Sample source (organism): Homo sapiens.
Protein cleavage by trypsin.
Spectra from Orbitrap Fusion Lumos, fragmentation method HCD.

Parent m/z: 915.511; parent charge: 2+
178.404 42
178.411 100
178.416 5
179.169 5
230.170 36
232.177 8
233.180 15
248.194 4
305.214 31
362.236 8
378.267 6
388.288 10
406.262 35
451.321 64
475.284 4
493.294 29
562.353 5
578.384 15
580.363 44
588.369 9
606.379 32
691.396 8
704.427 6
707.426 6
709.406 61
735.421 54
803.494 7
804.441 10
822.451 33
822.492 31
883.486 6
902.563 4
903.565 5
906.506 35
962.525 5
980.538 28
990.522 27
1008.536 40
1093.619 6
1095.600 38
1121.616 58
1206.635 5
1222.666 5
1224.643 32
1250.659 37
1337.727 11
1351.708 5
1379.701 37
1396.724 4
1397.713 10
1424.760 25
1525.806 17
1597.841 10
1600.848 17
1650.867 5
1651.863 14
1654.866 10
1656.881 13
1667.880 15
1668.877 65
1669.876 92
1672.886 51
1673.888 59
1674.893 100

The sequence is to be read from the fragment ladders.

Precursor at m/z 915.511 and 2+, hence neutral mass 1829.007 Da.

Series: y; read from: C-terminus; start: water plus a proton (19.018):
y1 451.321: +432.303 = K(+304.21)
y2 580.363: +129.042 = E
y3 709.406: +129.043 = E
y4 822.492: +113.086 = L/I
y6 1095.600: +273.108 = a gap that may be C(+57.02) + L/I, or S + W (this step gives no order)
y7 1224.643: +129.043 = E
y8 1337.727: +113.084 = L/I
y9 1424.760: +87.033 = S
Last y -> MH+ (whole peptide): 405.25 = T with the terminal +304.21

Start at 1.007 (a proton) and follow the b series from the N-terminus:
b1 406.262: +405.255 = T with the terminal +304.21
b2 493.294: +87.032 = S
b3 606.379: +113.085 = L/I
b4 735.421: +129.042 = E
b5 822.451: +87.030 = S
b6 1008.536: +186.085 = W
b7 1121.616: +113.080 = L/I
b8 1250.659: +129.043 = E
b9 1379.701: +129.042 = E
Remaining mass between the last b ion and MH+ - H2O: 432.30 = K(+304.21)

Peptide match (+304.21)-TSIESWIEEK(+304.21); calc. mass 1829.007 Da. Telling L from I takes more than these masses.

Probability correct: 99%
Fragment matches:
| m/z | ion |
|---|---|
| 451.321 | y1 |
| 580.363 | y2 |
| 709.406 | y3 |
| 822.492 | y4 |
| 1095.600 | y6 |
| 1224.643 | y7 |
| 1337.727 | y8 |
| 1424.760 | y9 |
| 406.262 | b1 |
| 493.294 | b2 |
| 606.379 | b3 |
| 735.421 | b4 |
| 822.451 | b5 |
| 1008.536 | b6 |
| 1121.616 | b7 |
| 1250.659 | b8 |
| 1379.701 | b9 |
| 562.353 | y2-H2O |
| 691.396 | y3-H2O |
| 1206.635 | y7-H2O |
| 475.284 | b2-H2O |
| 588.369 | b3-H2O |
| 804.441 | b5-H2O |
| 990.522 | b6-H2O |
| 378.267 | a1 |
| 578.384 | a3 |
| 707.426 | a4 |
| 980.538 | a6 |
| 1093.619 | a7 |
| 1222.666 | a8 |
| 1351.708 | a9 |
| 906.506 | p-H2O^2 |
| 305.214 | whole tag |